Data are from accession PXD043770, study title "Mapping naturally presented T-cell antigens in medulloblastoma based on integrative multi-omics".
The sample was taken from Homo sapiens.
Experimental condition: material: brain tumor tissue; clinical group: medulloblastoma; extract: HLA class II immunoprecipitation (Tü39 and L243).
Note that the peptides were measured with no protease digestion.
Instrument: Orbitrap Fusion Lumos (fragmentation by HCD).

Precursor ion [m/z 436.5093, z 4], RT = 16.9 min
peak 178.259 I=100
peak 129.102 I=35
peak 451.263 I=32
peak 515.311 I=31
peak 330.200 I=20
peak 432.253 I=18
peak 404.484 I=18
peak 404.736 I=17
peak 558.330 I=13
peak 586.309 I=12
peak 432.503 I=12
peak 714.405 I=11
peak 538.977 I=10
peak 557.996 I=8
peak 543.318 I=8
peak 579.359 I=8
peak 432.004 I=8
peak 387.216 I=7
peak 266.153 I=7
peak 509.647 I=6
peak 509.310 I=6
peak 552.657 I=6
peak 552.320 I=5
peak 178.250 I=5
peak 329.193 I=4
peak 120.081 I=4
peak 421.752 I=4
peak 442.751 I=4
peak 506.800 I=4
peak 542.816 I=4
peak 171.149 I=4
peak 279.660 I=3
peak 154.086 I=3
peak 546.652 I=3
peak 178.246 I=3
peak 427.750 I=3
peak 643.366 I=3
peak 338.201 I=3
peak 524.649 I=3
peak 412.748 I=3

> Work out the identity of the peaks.
432.253 -> y3 +ERK; 330.200 -> y5(2+) +AR; 451.263 -> y7(2+) +IE; 515.311 -> y8(2+) +K; 579.359 -> y9(2+) +K; 557.996 -> y13(3+); 329.193 -> b3 +ATR; 586.309 -> b5 +WA; 714.405 -> b6 +K; 421.752 -> b7(2+) +K; 542.816 -> b9(2+) +IE; 129.102 -> y1-H2O; 442.751 -> y7-NH3(2+); 506.800 -> y8-NH3(2+); 412.748 -> b7-H2O(2+); 432.004 -> parent-H2O(4+); 558.330 -> y13(3+) 13C

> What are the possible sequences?
ATRWAKKIEARERK, probability 99%

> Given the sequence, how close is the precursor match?
The computed m/z is 436.5089; the error is therefore +1.0 ppm.

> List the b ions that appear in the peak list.
b3, b5, b6, b7 and b9.

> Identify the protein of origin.
Large ribosomal subunit protein eL14 (RPL14, P50914), residues 88 to 101.

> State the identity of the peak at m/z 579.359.
Peak m/z 579.359 -> y9(2+): the last 9 residues (KKIEARERK), charge 2+.